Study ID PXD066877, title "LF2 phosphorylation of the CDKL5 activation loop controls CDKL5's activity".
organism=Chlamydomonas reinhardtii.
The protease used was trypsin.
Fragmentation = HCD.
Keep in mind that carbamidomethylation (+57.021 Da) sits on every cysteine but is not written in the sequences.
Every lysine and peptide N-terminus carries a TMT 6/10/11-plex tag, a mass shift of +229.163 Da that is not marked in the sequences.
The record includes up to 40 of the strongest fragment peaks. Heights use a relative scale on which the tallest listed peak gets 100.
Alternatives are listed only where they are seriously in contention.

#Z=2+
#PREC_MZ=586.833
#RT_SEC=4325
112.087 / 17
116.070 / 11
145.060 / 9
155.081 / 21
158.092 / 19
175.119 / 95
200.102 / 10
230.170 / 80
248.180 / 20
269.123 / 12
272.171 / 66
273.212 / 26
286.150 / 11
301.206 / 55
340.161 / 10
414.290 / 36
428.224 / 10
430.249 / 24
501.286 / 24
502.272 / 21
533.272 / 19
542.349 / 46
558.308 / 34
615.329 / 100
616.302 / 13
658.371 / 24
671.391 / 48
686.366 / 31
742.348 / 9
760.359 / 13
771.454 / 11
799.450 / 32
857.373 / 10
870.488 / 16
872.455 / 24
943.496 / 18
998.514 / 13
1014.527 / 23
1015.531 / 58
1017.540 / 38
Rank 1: ALQEQAQR, 99%
Chemical formula: C46[13C]4H86N15[15N]O16
Calculated mass: 1171.6512 Da
Backbone bonds with an ion: 7 of 7
Organism: Chlamydomonas reinhardtii
Measured neutral mass: 1171.651 Da
Interpreted peaks: y1 (175.119); y4 (502.272); y7 (872.455); b1 (301.206); b2 (414.290); b3 (542.349); b4 (671.391); b5 (799.450); b6 (870.488); y1-NH3 (158.092); y2-NH3 (286.150); y6-NH3 (742.348); a1 (273.212); a5 (771.454); Imm-R-NH3 (112.087); tag ion (230.170)